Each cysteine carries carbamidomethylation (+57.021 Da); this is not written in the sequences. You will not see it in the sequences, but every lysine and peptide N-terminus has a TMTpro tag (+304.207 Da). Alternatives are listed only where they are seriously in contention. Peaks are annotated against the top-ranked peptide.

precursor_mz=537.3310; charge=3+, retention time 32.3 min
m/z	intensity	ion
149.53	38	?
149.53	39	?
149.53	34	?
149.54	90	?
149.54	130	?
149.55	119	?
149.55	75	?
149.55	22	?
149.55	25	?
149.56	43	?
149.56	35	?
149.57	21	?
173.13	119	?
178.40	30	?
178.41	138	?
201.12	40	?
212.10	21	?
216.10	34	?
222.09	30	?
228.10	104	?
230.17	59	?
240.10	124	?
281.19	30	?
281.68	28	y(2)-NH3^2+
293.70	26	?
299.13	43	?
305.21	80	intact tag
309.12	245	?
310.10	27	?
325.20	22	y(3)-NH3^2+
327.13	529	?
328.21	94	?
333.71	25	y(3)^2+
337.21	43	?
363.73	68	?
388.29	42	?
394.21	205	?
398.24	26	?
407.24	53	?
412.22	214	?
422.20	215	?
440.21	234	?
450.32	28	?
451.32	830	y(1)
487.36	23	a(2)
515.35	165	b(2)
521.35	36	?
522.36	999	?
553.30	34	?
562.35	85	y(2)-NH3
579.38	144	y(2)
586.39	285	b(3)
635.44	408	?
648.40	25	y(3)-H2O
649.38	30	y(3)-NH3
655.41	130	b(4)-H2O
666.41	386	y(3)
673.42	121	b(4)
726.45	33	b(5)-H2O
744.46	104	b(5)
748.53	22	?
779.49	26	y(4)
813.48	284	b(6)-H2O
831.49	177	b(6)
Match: PLASASISQK 99%
PTMs: only the fixed ones; Formula: C59[13C]14H126N14[15N]4O21; Bonds covered: 8 of 9; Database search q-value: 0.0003; Source protein: Tyrosine-protein phosphatase non-receptor type 23 (PTPN23, Q9H3S7); Taxon: Homo sapiens; Precursor neutral mass: 1608.971 Da; Stretches of unproven order: P1-L2

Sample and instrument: The analysed material came from Homo sapiens. The sample: strain: HCT116; material: cell lysate; extract: soluble fraction after 48-58 °C heat gradient; multiplexed treatments: water control, O-acetyl-ADP-ribose, ADP-ribose, nicotinamide, NAD, AMP (1 mM each). Protein cleavage by trypsin. Setup: Orbitrap Fusion Lumos, HCD.